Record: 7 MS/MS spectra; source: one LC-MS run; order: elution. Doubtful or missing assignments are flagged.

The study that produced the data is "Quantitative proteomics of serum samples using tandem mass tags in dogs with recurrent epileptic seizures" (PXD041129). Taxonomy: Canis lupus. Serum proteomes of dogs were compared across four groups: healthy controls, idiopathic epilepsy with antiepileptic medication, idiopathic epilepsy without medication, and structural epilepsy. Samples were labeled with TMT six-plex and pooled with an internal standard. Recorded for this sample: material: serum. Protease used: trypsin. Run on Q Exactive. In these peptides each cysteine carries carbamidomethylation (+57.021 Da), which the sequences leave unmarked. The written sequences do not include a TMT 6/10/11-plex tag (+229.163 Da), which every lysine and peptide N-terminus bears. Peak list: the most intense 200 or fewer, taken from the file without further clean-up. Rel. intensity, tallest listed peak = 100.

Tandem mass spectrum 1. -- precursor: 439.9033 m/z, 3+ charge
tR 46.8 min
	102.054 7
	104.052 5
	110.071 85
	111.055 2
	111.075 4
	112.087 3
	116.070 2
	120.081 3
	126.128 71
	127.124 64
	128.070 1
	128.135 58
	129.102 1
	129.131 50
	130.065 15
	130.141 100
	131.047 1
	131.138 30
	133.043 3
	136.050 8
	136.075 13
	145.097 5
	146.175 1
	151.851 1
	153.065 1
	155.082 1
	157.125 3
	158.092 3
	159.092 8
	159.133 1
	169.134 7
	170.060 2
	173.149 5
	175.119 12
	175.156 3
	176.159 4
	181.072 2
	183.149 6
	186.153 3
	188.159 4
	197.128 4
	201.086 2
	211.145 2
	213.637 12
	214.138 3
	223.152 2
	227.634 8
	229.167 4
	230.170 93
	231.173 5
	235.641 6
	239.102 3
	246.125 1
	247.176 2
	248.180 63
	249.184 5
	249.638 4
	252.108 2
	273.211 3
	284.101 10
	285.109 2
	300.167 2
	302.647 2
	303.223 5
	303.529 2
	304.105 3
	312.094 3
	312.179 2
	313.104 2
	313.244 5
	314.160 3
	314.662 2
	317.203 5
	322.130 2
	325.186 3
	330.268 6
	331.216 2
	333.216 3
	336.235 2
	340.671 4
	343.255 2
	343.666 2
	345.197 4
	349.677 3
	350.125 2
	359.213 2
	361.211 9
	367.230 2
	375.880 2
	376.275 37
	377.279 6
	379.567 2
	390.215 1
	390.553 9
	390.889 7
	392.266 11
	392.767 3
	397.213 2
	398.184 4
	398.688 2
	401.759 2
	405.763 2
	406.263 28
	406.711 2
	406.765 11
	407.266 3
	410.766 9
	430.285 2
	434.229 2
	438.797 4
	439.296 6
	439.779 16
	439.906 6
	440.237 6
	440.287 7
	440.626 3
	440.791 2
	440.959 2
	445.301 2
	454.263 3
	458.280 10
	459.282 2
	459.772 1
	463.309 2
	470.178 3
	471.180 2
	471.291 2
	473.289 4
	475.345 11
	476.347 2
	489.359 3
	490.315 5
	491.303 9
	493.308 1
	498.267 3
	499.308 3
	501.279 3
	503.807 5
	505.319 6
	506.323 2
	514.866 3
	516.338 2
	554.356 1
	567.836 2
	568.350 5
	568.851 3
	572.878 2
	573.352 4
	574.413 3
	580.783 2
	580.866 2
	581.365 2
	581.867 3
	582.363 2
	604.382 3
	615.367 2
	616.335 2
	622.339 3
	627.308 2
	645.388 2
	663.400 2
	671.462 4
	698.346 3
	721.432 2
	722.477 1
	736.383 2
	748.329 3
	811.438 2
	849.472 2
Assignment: unidentified

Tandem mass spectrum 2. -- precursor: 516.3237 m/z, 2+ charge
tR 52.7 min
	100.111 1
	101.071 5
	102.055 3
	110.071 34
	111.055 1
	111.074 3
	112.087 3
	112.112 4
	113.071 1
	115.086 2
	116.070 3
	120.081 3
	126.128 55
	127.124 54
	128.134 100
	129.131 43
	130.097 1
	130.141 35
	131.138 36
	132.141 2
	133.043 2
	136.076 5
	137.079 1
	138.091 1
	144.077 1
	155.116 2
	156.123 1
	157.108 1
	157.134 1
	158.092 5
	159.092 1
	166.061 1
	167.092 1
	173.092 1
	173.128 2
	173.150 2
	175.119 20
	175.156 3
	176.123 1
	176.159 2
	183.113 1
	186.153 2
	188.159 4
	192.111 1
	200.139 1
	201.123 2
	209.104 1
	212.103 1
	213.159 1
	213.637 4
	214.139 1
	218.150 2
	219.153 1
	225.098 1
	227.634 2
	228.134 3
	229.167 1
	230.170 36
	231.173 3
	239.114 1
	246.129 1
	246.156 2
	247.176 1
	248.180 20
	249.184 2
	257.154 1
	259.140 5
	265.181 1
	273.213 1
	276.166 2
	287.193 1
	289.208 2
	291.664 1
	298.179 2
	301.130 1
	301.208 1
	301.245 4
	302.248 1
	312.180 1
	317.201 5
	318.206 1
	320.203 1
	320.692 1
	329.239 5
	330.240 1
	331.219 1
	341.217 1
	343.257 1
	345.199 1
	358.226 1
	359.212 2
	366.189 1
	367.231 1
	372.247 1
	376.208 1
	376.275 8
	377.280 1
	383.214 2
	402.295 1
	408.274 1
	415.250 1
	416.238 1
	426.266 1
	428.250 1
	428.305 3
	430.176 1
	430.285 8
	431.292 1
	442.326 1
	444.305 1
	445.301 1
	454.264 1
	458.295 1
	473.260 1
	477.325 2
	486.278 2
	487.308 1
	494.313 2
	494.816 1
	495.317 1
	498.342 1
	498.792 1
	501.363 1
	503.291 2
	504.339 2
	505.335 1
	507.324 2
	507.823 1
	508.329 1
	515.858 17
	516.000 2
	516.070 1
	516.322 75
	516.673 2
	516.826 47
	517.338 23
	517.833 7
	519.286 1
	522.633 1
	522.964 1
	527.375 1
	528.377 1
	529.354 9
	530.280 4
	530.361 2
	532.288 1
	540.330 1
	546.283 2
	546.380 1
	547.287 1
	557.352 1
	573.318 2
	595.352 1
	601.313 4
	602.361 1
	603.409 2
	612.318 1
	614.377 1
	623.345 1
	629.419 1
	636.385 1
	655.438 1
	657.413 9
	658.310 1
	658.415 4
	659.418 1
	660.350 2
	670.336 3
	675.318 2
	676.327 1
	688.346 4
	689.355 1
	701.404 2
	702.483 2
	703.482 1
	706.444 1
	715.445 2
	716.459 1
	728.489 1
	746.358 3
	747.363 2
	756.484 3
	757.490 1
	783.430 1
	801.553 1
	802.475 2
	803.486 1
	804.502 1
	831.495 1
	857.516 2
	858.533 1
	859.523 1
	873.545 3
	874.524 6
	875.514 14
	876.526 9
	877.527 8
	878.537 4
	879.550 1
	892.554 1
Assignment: SLLNVTR
Chance of being right: 45%
Next best: other (prob. 55%)
Fragment annotation: 175.119 y1 | 276.166 y2 | 602.361 y5 | 715.445 y6 | 358.226 y6²⁺ | 317.201 b1 | 430.285 b2 | 657.413 b4 | 756.484 b5 | 157.108 y1-H2O | 158.092 y1-NH3 | 259.140 y2-NH3 | 289.208 a1 | 402.295 a2 | 629.419 a4 | 728.489 a5 | 516.322 parent²⁺ | 112.087 Imm-R-NH3 | 230.170 tag ion | 126.128 reporter ion | 127.124 reporter ion | 128.134 reporter ion | 129.131 reporter ion | 130.141 reporter ion | 131.138 reporter ion | 132.141 reporter ion iso1 | 176.123 y1 iso1 | 231.173 tag ion iso1 | 318.206 b1 iso1 | 431.292 b2 iso1 | 516.826 parent²⁺ iso1 | 658.415 b4 iso1 | 659.418 b4 iso2 | 757.490 b5 iso1

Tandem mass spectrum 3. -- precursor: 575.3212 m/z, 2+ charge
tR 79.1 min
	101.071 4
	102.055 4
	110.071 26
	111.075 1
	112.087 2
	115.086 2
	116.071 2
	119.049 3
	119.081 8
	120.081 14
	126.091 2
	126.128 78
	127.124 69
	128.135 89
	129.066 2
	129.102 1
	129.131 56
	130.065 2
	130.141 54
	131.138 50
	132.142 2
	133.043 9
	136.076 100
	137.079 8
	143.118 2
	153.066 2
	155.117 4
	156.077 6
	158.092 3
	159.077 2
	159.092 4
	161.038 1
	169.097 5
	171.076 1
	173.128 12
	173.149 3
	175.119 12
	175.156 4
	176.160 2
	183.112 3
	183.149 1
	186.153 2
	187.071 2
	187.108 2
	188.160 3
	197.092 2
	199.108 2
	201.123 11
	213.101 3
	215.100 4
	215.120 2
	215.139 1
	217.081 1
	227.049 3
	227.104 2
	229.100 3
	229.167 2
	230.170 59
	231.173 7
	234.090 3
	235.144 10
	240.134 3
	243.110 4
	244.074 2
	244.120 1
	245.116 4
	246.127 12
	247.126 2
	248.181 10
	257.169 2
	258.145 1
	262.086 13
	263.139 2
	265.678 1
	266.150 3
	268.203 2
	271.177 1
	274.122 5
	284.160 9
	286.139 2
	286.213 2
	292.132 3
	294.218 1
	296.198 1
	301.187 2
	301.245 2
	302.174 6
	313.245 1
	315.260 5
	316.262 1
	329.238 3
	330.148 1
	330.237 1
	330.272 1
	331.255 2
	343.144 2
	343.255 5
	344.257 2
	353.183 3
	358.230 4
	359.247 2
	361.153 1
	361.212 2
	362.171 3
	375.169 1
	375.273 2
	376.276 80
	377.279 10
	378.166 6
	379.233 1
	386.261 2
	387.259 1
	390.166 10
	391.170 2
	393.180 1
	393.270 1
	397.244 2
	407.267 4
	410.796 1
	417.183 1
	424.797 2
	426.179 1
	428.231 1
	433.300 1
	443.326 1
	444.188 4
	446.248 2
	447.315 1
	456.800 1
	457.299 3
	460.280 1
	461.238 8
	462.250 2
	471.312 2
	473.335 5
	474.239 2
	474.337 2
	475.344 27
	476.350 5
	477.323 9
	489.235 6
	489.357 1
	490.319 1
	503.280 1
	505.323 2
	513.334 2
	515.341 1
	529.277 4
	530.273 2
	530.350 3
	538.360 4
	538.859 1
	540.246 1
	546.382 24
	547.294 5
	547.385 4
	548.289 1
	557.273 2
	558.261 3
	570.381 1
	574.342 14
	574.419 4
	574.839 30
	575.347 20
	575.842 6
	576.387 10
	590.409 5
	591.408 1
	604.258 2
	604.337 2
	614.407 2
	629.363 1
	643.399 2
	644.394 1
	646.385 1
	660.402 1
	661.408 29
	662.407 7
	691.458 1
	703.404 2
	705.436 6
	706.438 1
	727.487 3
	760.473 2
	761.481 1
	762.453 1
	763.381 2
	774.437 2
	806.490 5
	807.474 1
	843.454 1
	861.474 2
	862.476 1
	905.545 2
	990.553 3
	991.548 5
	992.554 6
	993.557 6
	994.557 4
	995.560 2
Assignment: not identified

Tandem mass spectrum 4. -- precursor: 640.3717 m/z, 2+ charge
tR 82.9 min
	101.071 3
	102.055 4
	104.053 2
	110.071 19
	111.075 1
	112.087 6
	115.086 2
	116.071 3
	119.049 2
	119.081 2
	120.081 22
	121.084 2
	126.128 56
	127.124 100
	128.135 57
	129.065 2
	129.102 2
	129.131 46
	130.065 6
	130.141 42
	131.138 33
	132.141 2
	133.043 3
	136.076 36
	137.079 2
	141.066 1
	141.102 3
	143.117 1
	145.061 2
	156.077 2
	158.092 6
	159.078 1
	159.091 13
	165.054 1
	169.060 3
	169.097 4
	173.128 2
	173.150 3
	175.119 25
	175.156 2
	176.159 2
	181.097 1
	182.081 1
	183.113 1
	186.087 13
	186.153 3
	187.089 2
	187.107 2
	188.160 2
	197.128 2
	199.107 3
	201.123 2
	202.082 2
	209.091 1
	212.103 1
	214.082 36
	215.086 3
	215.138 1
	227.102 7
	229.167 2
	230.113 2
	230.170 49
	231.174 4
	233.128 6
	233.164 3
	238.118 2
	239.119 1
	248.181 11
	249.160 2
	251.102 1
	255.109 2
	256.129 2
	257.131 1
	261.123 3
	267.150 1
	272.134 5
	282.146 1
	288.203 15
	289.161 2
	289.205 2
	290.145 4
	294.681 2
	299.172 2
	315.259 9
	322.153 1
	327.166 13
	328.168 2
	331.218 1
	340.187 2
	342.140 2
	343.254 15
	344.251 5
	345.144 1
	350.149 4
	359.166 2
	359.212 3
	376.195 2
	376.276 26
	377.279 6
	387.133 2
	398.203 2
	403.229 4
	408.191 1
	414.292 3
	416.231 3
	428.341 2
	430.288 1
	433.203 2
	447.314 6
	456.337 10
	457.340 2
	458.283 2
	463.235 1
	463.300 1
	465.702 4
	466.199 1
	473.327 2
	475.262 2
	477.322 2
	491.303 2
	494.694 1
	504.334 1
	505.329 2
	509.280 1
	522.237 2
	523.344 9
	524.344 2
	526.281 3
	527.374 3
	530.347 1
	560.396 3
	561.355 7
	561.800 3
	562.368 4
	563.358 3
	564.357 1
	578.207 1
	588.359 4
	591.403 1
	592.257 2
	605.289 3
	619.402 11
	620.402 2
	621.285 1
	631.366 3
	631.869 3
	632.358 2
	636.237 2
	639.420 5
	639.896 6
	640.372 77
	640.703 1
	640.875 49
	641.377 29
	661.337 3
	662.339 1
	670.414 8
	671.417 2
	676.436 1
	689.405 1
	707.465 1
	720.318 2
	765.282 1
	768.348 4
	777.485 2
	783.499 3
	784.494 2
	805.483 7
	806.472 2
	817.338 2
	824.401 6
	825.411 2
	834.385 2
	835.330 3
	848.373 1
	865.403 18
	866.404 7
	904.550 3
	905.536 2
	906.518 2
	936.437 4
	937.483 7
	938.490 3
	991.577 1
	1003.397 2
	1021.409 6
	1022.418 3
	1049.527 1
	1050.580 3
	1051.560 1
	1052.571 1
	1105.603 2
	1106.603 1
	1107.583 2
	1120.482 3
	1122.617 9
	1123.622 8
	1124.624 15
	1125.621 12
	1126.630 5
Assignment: unidentified

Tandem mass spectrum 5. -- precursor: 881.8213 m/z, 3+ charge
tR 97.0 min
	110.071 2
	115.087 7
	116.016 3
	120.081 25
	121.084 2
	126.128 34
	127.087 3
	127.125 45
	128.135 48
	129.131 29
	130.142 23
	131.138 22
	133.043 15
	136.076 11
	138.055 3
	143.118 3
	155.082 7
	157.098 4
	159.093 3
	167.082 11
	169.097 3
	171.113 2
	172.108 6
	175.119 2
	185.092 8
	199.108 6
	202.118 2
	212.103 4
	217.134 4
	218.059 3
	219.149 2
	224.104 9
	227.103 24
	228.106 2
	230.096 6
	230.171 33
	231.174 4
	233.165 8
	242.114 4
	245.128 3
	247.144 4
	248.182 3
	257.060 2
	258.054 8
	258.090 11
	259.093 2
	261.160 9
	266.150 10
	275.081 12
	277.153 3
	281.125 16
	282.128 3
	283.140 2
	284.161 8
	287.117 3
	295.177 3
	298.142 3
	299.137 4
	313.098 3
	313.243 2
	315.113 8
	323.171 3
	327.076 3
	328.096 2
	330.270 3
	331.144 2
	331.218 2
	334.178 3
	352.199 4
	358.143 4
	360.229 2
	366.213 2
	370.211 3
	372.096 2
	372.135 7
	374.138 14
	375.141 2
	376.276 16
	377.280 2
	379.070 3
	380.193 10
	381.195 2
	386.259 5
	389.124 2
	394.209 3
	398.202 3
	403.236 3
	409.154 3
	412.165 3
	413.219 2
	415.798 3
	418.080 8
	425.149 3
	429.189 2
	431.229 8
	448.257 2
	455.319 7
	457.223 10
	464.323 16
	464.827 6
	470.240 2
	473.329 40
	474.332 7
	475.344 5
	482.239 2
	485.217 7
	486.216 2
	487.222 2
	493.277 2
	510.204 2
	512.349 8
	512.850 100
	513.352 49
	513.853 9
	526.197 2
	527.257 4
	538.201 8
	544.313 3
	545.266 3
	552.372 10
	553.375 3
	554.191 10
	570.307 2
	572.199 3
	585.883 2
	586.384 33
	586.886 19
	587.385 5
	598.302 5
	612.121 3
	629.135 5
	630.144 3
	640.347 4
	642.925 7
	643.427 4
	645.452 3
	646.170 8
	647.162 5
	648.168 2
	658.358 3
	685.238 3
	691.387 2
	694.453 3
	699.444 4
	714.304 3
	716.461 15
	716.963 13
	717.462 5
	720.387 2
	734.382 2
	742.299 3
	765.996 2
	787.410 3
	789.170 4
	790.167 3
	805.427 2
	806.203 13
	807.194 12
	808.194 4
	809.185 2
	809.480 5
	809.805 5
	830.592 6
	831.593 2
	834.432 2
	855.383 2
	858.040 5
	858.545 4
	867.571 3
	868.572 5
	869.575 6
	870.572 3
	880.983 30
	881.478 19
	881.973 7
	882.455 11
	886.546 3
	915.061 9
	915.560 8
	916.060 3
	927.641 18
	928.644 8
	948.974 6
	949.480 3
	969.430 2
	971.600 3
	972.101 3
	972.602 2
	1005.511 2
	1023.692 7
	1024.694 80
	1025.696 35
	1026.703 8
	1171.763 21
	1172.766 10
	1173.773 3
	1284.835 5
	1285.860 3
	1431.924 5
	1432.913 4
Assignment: none found

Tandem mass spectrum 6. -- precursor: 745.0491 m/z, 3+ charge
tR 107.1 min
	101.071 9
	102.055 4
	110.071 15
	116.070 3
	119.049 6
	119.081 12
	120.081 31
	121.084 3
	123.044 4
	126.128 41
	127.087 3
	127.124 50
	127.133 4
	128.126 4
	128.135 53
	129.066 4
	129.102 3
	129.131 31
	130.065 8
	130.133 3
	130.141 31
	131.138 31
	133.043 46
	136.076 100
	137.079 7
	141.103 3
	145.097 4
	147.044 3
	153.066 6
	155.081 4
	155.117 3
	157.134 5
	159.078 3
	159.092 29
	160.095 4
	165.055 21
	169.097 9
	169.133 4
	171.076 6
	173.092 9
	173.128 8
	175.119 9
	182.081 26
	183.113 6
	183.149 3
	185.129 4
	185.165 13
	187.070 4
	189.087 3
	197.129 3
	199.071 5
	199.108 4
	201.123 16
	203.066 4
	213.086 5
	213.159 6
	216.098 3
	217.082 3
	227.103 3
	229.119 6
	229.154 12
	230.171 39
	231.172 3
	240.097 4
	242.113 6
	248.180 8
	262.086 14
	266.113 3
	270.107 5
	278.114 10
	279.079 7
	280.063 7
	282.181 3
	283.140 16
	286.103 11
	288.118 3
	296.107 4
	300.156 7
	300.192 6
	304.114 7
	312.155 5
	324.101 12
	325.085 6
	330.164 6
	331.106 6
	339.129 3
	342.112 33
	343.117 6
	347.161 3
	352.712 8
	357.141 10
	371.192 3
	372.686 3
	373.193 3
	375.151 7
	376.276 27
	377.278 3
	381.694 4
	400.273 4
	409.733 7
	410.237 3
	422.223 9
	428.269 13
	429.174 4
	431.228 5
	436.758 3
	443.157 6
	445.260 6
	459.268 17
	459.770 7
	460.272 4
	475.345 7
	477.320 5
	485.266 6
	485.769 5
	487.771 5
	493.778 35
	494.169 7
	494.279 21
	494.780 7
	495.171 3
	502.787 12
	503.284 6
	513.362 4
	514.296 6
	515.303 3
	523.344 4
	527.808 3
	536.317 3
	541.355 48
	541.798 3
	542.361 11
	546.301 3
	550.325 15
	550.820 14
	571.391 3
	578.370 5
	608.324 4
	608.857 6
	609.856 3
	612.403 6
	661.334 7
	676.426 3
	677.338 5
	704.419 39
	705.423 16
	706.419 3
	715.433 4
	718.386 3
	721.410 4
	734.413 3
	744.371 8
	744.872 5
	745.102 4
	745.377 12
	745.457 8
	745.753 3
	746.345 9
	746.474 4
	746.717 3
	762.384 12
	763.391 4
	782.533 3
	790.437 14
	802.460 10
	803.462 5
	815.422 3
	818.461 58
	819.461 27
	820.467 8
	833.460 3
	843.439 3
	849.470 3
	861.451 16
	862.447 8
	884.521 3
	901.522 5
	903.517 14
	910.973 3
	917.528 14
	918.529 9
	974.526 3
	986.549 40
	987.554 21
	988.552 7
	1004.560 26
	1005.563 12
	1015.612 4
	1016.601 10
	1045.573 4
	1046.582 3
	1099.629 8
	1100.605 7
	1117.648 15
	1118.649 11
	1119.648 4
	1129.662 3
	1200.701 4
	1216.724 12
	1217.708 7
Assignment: unknown
A peptide near this m/z would explain some peaks: STQDTVIALDALSAYWIVSHTTK/4 at m/z 745.41, with 376.276 y1 | 477.320 y2 | 578.370 y3 | 661.334 b4 | 715.433 y4 | 762.384 b5 | 802.460 y5 | 861.451 b6 | 1045.573 b8 | 1200.701 y8

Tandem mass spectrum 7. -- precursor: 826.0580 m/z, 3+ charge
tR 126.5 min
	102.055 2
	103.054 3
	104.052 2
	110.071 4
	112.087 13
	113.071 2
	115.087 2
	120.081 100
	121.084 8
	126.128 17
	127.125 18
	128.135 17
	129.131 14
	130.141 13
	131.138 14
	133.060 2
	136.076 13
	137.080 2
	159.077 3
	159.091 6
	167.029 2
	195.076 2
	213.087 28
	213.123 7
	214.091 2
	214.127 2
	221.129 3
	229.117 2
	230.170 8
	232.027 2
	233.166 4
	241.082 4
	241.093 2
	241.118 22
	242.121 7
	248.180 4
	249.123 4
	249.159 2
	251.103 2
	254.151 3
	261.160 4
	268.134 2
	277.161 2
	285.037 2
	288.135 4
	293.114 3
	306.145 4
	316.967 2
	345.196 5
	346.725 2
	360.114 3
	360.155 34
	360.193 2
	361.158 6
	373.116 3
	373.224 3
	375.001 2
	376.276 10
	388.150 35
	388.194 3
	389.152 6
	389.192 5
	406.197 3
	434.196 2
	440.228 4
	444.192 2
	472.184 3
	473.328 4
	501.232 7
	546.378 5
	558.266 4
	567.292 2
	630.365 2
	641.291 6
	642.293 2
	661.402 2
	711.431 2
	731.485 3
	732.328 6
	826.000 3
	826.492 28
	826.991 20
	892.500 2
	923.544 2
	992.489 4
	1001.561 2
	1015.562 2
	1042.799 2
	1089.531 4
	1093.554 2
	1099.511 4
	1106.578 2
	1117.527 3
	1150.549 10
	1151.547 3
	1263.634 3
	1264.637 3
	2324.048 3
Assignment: none found